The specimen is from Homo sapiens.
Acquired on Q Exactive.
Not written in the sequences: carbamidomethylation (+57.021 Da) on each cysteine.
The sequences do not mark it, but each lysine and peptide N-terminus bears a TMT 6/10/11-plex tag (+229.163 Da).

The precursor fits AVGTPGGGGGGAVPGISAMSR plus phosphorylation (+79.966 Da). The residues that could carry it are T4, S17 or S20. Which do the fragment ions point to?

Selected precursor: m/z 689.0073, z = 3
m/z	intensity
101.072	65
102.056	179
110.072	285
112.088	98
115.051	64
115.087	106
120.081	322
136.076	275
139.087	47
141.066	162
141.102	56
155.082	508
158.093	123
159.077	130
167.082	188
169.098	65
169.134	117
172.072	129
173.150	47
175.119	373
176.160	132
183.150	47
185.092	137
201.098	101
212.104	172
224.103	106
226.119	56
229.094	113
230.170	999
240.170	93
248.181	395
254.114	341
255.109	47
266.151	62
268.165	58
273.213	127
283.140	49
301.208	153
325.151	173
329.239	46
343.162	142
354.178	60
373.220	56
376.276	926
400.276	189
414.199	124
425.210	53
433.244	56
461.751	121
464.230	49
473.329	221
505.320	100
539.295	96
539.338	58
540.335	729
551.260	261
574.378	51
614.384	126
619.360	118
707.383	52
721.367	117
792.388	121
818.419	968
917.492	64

Ion(s) y5+ at 551.260, b6+ at 792.388 and y8+ at 818.419: match for T4, no match for S17. A modification at T4 accounts for y5+ at 551.260, b6+ at 792.388 and y8+ at 818.419, whereas one at S20 does not. The site is T4: AVGT(ph)PGGGGGGAVPGISAMSR.

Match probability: 0.99
Fragment ions:
tag ion 230.170
y8+ 818.419
b4-H3PO4+ 540.335
y1+ 175.119
y5+ 551.260
b2+ 400.276
internal PGG 212.104
b1+ 301.208
internal GGG 172.072
a1+ 273.213
y1-NH3+ 158.093
b6+ 792.388
y7+ 721.367
internal GGGG 229.094
y4-NH3++ 224.103
immonium R-NH3 112.088
y9+ 917.492
internal AVP 268.165
y4+ 464.230